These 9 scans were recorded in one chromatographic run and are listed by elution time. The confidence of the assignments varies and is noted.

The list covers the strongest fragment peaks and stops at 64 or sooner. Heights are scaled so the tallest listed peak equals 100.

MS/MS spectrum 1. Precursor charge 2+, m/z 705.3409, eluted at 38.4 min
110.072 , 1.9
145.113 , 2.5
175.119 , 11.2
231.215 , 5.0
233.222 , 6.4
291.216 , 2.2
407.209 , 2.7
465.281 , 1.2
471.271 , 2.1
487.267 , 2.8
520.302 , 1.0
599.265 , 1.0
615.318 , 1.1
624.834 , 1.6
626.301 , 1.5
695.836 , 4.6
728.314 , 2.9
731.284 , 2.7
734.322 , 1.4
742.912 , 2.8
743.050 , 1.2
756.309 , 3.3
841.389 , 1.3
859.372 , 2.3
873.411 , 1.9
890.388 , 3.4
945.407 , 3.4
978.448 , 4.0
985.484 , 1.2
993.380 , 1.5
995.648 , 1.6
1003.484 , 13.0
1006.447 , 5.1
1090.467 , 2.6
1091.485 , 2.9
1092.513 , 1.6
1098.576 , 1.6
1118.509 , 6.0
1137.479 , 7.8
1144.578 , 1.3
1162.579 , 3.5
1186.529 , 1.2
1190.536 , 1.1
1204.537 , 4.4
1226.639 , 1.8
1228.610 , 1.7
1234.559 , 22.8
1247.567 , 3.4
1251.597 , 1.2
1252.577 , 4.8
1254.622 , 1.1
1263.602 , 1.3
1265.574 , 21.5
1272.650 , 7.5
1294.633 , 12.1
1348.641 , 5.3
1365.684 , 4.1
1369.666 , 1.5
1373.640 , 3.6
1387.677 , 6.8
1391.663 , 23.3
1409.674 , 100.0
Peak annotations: y1 +K(+144.10) (291.216) | y3 +SS (465.281) | y8 (1003.484) | y9 +D (1118.509) | b2 +(+144.10)-FD (407.209) | b7 (945.407) | parent (1409.674)
Match: (+144.10)-FDLSNSDSSK(+144.10) with a sodium ion in place of a proton (+21.982 Da); the site is not settled, low, 40%

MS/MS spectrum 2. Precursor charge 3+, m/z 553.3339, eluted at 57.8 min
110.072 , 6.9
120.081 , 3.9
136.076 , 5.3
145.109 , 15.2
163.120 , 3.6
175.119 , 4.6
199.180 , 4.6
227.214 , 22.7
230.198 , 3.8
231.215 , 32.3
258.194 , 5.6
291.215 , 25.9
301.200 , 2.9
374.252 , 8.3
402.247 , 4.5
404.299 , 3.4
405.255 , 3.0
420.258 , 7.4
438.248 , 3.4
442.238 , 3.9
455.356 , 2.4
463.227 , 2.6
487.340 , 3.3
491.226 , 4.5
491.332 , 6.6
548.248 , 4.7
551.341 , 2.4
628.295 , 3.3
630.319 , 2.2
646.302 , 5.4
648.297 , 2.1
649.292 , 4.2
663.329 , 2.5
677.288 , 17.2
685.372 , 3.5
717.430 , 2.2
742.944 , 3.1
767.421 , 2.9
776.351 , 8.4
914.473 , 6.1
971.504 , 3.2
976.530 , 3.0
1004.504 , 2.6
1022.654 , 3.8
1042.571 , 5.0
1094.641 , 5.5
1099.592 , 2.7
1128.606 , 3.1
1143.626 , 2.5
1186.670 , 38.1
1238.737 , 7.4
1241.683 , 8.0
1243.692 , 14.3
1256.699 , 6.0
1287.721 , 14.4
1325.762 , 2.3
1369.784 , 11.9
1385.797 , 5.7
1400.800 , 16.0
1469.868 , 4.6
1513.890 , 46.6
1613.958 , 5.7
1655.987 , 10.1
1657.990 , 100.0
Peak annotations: y1 +K(+144.10) (291.215) | y2 +E (420.258) | y5 +FK(+144.10)D(+21.98) (976.530) | y7 +PI (1186.670) | y8 +T (1287.721) | y9 +I (1400.800) | b1 +(+144.10)-L (258.194) | b8 (1238.737) | y2-H2O (402.247) | a1 (230.198) | parent (1657.990) | int PIFK(+144.10)D(+21.98) (767.421) | imm(F) (120.081) | tag ion (145.109)
Match: (+144.10)-LITPIFK(+144.10)DEK(+144.10), carrying a sodium ion in place of a proton (+21.982 Da) at an undetermined site, fairly high, 90%
Species: Neisseria gonorrhoeae

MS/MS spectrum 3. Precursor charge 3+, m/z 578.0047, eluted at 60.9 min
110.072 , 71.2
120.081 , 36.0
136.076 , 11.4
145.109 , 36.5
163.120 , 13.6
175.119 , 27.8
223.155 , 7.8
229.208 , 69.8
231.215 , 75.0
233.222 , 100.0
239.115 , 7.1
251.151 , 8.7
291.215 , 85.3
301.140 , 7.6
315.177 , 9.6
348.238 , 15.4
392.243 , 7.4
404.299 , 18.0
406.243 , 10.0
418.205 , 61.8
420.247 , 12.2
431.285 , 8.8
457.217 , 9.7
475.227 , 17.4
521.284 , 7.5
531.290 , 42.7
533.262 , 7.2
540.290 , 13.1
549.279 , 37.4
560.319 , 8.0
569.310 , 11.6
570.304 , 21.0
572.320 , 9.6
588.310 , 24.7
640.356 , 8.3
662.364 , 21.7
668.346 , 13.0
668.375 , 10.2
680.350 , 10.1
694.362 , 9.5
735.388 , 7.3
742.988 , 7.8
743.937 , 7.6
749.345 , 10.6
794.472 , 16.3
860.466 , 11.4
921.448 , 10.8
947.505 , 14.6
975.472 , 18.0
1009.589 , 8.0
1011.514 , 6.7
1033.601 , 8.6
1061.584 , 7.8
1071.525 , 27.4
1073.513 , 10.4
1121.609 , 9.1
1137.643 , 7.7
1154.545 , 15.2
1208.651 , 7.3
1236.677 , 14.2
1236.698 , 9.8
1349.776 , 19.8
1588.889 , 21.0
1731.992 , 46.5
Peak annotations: y1 +K(+144.10) (291.215) | y2 +L (404.299) | y6(2+) (420.247) | y8 +AV (1009.589) | y9 +Q (1137.643) | y10 +V (1236.698) | y11 +L (1349.776) | y12(2+) +H (743.937) | b6 (794.472) | y9-H2O(2+) (560.319) | parent-NH3(3+) (572.320) | imm(H) (110.072) | tag ion (145.109)
Match: (+144.10)-THLVQAVGNELLK(+144.10) with a sodium ion in place of a proton (+21.982 Da); the site is not settled, fairly high, 90%
Species: Neisseria gonorrhoeae

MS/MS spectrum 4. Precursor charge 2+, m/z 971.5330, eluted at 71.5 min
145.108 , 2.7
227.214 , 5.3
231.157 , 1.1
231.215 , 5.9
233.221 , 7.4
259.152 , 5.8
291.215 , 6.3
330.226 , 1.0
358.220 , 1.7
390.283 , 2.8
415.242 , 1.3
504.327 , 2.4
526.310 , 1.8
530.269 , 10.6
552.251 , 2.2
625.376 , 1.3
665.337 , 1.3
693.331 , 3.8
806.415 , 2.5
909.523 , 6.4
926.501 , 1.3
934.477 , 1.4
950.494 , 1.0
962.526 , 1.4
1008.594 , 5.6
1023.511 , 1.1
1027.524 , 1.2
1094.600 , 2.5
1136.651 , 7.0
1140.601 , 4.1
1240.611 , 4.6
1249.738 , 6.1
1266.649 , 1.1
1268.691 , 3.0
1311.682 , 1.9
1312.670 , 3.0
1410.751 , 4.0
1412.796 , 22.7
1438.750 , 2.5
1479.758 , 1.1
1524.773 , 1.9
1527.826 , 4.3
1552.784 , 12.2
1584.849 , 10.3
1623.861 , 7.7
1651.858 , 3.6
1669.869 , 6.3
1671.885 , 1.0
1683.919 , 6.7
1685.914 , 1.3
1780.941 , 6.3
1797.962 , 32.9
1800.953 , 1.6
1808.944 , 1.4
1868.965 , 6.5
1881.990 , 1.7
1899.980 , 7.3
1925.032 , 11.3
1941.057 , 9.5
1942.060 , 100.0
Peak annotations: nothing assigned
Match: no confident match

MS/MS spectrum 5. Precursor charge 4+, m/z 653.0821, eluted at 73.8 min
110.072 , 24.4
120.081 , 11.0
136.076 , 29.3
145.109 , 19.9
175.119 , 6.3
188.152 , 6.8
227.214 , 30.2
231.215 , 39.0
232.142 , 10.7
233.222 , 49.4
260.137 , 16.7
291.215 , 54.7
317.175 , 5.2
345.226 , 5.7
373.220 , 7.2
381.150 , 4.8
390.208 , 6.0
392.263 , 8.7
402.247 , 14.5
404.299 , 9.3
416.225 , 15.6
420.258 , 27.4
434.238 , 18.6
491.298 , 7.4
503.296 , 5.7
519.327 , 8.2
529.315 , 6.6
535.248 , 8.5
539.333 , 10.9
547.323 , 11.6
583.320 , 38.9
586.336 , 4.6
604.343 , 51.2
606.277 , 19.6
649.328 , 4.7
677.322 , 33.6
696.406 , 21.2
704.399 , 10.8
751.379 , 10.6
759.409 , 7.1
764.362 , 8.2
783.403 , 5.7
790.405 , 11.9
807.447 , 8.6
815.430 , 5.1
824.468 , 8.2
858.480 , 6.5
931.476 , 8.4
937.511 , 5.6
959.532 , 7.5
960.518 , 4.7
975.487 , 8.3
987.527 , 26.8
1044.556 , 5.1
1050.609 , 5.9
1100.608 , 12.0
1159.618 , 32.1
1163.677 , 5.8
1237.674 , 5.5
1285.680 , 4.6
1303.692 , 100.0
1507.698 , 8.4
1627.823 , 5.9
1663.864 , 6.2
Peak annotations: y1 +K(+144.10) (291.215) | y2 +E (420.258) | y3 +Y (583.320) | y4 +L (696.406) | y5 +Q (824.468) | y6 +Y (987.527) | y7 +L (1100.608) | y8 +H (1237.674) | y11 +FDQ (1627.823) | b1 +(+144.10)-S (232.142) | b3 +TT (434.238) | b4 +L (547.323) | b5 +G (604.343) | b6 +M(+15.99) (751.379) | b12 (1507.698) | y2-H2O (402.247) | b3-H2O (416.225) | b4-H2O (529.315) | b5-H2O (586.336) | a4 (519.327) | int DQH (381.150) | imm(H) (110.072) | imm(F) (120.081) | imm(Y) (136.076) | tag ion (145.109)
Match: (+144.10)-STTLGM(+15.99)QTFDQHLYQLYEK(+144.10) as its M+2 isotope, high, 99%
Mods: an iTRAQ 4-plex tag on the N-terminus, oxidation on M6 and an iTRAQ 4-plex tag on K19; Species: Neisseria gonorrhoeae

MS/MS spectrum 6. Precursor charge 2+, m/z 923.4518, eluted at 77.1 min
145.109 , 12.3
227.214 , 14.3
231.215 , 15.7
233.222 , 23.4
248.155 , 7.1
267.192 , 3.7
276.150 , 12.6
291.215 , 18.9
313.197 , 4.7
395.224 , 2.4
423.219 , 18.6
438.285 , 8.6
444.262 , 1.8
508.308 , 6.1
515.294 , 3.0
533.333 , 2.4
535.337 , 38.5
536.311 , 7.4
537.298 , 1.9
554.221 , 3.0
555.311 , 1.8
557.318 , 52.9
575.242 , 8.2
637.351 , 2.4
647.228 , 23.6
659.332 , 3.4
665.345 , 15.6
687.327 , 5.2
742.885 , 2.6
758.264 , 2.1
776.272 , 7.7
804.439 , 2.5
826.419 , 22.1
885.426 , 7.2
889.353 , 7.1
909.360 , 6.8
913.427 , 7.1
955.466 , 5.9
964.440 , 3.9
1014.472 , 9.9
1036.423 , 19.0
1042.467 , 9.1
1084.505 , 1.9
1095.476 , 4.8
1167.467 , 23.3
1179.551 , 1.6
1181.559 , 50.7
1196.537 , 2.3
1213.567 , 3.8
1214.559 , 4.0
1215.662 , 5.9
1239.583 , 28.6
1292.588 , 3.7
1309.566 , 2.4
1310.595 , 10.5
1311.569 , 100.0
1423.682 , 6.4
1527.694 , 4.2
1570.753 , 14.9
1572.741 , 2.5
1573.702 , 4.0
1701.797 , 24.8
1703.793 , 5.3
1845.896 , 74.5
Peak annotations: y1 +K(+144.10) (291.215) | y2 +F (438.285) | y3 +P (535.337) | y6 +PGD (804.439) | y7 +E(+21.98) (955.466) | y8 +E (1084.505) | y9 +P (1181.559) | y10 +E (1310.595) | y11 +I (1423.682) | y12 +F (1570.753) | b1 +(+144.10)-M (276.150) | b2 +F (423.219) | b4 +IE (665.345) | b7 +PEE(+21.98) (1042.467) | b9 +PG (1196.537) | b10 +D (1311.569) | y10-H2O (1292.588) | a1 (248.155) | a2 (395.224) | a3 (508.308) | a4 (637.351) | a7 (1014.472) | parent (1845.896) | int PEE(+21.98)PGD (647.228) | tag ion (145.109)
Match: (+144.10)-MFIEPEEPGDPFK(+144.10) and a sodium ion in place of a proton (+21.982 Da), position not fixed by the fragments, fairly high, 90%
Species: Neisseria gonorrhoeae

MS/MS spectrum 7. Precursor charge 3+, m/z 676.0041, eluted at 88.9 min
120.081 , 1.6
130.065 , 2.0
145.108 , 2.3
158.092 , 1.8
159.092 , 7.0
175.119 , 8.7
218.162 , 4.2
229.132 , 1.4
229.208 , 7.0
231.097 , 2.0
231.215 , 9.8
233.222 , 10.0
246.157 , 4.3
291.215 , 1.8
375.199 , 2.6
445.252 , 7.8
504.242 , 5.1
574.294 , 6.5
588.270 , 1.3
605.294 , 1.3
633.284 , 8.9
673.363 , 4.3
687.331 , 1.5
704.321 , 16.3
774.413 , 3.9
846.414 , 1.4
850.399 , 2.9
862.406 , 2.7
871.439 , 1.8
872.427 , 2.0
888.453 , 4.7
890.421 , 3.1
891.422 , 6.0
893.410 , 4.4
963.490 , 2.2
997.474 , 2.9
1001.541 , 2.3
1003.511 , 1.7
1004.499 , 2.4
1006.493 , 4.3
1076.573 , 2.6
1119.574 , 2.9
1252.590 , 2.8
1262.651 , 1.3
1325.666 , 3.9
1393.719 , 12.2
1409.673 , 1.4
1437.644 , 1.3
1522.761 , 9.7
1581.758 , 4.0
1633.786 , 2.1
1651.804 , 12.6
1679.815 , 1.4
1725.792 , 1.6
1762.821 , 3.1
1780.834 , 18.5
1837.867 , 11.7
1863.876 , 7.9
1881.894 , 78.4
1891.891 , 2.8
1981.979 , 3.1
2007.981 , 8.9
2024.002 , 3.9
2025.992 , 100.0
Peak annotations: nothing assigned
Match: unidentified

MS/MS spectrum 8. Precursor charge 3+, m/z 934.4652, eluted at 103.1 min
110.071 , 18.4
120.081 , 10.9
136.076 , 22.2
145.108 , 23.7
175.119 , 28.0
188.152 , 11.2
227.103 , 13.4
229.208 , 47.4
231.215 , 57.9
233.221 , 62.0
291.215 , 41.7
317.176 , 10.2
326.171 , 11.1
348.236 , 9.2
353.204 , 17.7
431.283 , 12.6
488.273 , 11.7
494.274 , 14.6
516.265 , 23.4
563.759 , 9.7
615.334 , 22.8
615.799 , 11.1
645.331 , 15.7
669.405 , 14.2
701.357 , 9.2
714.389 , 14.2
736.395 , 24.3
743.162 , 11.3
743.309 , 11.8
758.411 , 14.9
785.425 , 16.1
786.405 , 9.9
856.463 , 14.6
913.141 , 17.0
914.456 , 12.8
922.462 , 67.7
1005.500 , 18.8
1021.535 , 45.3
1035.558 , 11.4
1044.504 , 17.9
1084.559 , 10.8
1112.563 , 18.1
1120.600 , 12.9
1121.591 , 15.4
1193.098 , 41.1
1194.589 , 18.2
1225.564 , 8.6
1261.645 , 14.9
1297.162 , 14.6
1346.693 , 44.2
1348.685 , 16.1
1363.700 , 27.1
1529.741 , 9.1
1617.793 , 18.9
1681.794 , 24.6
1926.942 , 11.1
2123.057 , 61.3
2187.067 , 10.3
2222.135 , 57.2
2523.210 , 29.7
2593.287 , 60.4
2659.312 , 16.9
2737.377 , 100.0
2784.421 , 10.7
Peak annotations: y1 +R (175.119) | y4 +TAF (494.274) | y6 +LE (736.395) | y8 +GE (922.462) | y9 +V (1021.535) | y10 +V (1120.600) | y17 (1926.942) | y19 +LM(+15.99) (2187.067) | b2 +(+144.10)-AH (353.204) | b3 +Y (516.265) | b4 +V (615.334) | b13 (1681.794) | y19-CH4SO (2123.057) | y20-CH4SO (2222.135) | b8-H2O (1084.559) | b13-CH4SO (1617.793) | a1 (188.152) | a3 (488.273) | parent-CH4SO(3+) (913.141) | imm(H) (110.071) | imm(F) (120.081) | imm(Y) (136.076) | tag ion (145.108)
Match: (+144.10)-AHYVLM(+15.99)NIETTPEVVGELETAFR, carrying a sodium ion in place of a proton (+21.982 Da) at an undetermined site, low, 40%

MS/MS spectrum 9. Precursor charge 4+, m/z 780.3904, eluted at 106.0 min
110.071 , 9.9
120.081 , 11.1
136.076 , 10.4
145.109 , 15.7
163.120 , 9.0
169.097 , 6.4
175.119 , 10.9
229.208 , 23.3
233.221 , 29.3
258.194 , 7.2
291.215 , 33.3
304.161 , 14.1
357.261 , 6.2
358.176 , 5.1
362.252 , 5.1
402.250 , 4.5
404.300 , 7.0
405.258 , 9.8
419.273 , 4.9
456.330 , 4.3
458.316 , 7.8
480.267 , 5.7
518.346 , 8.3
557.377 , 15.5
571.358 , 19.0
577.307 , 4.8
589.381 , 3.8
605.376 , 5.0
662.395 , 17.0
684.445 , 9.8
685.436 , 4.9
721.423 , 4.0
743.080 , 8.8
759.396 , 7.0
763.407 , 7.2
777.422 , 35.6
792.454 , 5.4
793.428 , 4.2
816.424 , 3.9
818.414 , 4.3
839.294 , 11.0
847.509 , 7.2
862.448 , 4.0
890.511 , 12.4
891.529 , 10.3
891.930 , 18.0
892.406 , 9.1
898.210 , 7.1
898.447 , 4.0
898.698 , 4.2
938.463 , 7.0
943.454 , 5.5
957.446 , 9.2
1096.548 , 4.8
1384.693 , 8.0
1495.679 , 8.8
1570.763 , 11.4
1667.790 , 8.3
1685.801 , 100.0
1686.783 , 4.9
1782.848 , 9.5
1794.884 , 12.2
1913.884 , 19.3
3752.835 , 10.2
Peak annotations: y1 +K(+144.10) (291.215) | y2 +N (405.258) | y3 +L (518.346) | y4 +S (605.376) | y5 +G (662.395) | y6 +N(+0.98) (777.422) | y7 +L (890.511) | b1 +(+144.10)-L (258.194) | b2 +V (357.261) | b3 +V (456.330) | b4 +D (571.358) | b5 +L (684.445) | b6 +Y (847.509) | b11 (1384.693) | b13 +AD (1570.763) | b14 +D (1685.801) | b15 +P (1782.848) | b15(2+) (891.930) | b16 +M (1913.884) | b16(2+) (957.446) | b14-H2O (1667.790) | imm(H) (110.071) | imm(Y) (136.076) | tag ion (145.109)
Match: (+144.10)-LVVDLYPHGMDADDPMMALLN(+0.98)GSLNK(+144.10), fairly high, 90%
Mods: an iTRAQ 4-plex tag on the N-terminus, deamidation on N21 and an iTRAQ 4-plex tag on K26; Precursor mass error: -3.3 ppm

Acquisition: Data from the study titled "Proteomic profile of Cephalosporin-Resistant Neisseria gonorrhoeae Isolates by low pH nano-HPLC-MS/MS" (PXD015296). Sample from Neisseria gonorrhoeae. The study compares the whole-cell proteomes of three extended-spectrum cephalosporin-resistant Neisseria gonorrhoeae clinical isolates with the susceptible reference strain ATCC 49226 to explore resistance mechanisms. All four strains were labelled with iTRAQ 4plex, mixed, and fractionated by high-pH reversed-phase chromatography before low-pH nano-LC-MS/MS. Conditions of this sample: material: cells; medium: GC agar; time: 20 h growth; extract: whole-cell lysate, tryptic peptides; itraq channels: reference strain ATCC 49226 (114) and three cephalosporin-resistant clinical isolates (115, 116, 117). enzyme=trypsin. Analysis was carried out on Q Exactive.